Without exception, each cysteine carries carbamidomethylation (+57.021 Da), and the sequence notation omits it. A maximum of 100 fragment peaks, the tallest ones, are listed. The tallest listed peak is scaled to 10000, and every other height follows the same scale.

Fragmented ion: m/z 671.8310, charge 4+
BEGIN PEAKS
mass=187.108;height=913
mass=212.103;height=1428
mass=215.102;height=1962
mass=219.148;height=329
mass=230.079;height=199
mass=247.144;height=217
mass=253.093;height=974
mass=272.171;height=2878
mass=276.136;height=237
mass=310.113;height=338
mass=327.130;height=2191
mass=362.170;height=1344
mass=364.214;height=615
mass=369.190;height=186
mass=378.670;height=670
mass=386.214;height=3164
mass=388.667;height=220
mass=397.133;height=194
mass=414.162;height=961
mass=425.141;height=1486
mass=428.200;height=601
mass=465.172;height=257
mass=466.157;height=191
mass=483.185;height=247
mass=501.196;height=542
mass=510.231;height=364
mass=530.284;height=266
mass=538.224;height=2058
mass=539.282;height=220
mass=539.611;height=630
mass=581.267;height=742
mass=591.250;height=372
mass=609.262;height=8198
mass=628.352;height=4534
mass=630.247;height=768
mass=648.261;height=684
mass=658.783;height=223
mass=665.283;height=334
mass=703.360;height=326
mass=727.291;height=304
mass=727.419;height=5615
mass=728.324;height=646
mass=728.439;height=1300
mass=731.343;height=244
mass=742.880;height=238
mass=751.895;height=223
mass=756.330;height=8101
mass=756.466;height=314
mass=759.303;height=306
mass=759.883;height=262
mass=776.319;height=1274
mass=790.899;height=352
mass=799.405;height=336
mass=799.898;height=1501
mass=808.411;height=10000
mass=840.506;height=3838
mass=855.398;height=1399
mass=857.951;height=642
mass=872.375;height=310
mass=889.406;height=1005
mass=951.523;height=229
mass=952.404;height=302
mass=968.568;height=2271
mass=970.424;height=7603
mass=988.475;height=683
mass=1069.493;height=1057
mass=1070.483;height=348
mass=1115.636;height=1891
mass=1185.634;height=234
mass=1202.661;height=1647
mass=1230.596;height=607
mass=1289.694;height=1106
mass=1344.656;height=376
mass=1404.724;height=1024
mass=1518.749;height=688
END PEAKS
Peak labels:
internal VD-CO: 187.108
internal PN: 212.103
internal VD: 215.102
internal FV-CO: 219.148
internal ND: 230.079
internal FV: 247.144
b2: 253.093
y2: 272.171
internal FQ: 276.136
b3: 310.113
internal PND: 327.130
internal FVD: 362.170
y5(2+): 364.214
y3-NH3: 369.190
b7(2+): 378.670
y3: 386.214
internal PNDS: 414.162
b4: 425.141
b8(2+): 428.200
internal PNDSS: 501.196
a5: 510.231
b5: 538.224
y13(3+): 539.282
a6: 581.267
b6-H2O: 591.250
b6: 609.262
y4: 628.352
internal PNDSSF: 648.261
y5: 727.419
b7: 756.330
y12(2+): 759.883
y13-H2O(2+): 799.405
y13-NH3(2+): 799.898
y13(2+): 808.411
y6: 840.506
b8: 855.398
y14(2+): 857.951
y7: 968.568
b9: 970.424
b10: 1069.493
y8: 1115.636
y9-NH3: 1185.634
y9: 1202.661
y10: 1289.694
y11: 1404.724
Putative IDs:
1) DHGDLAFVDVPNDSSFQIVK(+114.04)NPR, very high
Precursor error: -1.5 ppm; Intensity explained: 87%; Backbone bonds with an ion: 20 of 22; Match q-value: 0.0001; Neutral mass: 2683.295 Da; Order not shown by the fragments: D1-H2, P22-R23

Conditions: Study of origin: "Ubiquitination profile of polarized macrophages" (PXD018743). The sample was taken from Mus musculus. Conditions of this sample: material: macrophages; treatment: interleukin-4; extract: K-ε-GG ubiquitin remnant peptide enrichment. The proteins underwent trypsin digestion. Spectra from Q Exactive, fragmentation method HCD.